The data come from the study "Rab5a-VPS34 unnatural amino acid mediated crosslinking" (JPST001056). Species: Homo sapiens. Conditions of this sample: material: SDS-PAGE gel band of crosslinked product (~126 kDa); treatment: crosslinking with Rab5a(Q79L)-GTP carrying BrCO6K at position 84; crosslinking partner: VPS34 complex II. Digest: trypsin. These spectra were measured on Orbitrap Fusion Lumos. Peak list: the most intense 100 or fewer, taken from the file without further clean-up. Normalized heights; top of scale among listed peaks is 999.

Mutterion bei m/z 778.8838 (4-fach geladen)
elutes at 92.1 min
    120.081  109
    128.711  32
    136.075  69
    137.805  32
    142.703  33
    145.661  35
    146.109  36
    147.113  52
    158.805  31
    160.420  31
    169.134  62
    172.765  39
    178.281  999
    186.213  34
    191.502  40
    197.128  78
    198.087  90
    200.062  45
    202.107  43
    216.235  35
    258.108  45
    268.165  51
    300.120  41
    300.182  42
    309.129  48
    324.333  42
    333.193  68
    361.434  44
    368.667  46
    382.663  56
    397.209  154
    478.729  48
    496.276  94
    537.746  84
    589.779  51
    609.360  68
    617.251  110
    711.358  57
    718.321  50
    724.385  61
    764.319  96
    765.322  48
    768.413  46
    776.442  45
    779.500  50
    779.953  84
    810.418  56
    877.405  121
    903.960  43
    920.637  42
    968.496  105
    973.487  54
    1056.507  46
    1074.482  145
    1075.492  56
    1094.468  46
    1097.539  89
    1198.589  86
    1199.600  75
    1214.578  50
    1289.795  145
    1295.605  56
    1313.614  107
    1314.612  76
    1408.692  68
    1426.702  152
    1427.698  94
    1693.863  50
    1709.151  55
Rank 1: HGFM[Oxidation]QFIQSVPVAEVLDTEGSIQNFFR (prob. 90%)
Molecular formula: C141H210N36O42S
Calculated monoisotopic mass: 3111.5124 Da
Mass error: -2.0 ppm
Bond coverage: 9 of 26
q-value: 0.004
Protein match: Phosphatidylinositol 3-kinase catalytic subunit type 3 (PIK3C3, Q8NEB9)
Precursor neutral mass: 3111.506 Da
Assignments: 120.08 is Imm-F | 268.17 is internal PVA | 309.13 is b(5)^2 | 382.66 is b(6)^2 | 397.21 is internal PVAE | 496.28 is internal PVAEV | 537.75 is b(9)-H2O^2 | 609.36 is internal PVAEVL | 617.25 is b(5) | 711.36 is y(5) | 764.32 is b(6) | 765.32 is b(6) isotope | 877.41 is b(7) | 903.96 is y(16)-H2O^2 | 968.50 is y(8) | 1074.48 is b(9)-H2O | 1075.49 is b(9)-H2O isotope | 1097.54 is y(9) | 1198.59 is y(10) | 1199.60 is y(10) isotope | 1295.61 is y(11)-H2O | 1313.61 is y(11) | 1314.61 is y(11) isotope | 1408.69 is y(12)-H2O | 1426.70 is y(12) | 1427.70 is y(12) isotope